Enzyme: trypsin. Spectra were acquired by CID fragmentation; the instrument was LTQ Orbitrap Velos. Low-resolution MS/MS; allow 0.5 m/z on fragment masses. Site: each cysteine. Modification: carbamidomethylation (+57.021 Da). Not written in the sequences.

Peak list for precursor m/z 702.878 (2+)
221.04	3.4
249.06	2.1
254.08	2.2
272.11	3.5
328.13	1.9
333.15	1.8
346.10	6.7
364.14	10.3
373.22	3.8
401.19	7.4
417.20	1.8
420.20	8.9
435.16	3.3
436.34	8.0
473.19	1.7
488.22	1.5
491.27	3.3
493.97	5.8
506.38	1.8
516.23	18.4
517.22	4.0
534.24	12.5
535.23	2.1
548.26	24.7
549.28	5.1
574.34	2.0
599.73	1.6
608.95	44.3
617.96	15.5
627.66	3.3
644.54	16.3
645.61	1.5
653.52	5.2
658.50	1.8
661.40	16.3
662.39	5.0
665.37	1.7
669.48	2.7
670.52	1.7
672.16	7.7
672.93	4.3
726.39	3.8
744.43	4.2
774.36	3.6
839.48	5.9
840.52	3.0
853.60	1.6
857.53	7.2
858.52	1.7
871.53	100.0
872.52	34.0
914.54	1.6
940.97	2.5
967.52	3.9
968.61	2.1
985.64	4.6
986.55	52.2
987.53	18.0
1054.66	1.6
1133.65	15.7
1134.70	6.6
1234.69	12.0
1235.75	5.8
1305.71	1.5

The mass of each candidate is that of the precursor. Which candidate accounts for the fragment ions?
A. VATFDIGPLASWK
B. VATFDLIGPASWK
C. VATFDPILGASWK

C, i.e. VATFDPILGASWK.

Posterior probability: 99%
Interpreted peaks:
mz,ion
420.20,y(3)+
491.27,y(4)+
548.26,y(5)+
661.40,y(6)+
774.36,y(7)+
871.53,y(8)+
436.34,y(8)++
986.55,y(9)+
493.97,y(9)++
1133.65,y(10)+
1234.69,y(11)+
617.96,y(11)++
653.52,y(12)++
272.11,b(3)+
534.24,b(5)+
744.43,b(7)+
857.53,b(8)+
914.54,b(9)+
985.64,b(10)+
608.95,y(11)-H2O++
644.54,y(12)-H2O++
254.08,b(3)-H2O+
401.19,b(4)-H2O+
516.23,b(5)-H2O+
726.39,b(7)-H2O+
839.48,b(8)-H2O+
967.52,b(10)-H2O+
535.23,b(5)+ iso1
549.28,y(5)+ iso1
662.39,y(6)+ iso1
858.52,b(8)+ iso1
872.52,y(8)+ iso1
987.53,y(9)+ iso1
1134.70,y(10)+ iso1
1235.75,y(11)+ iso1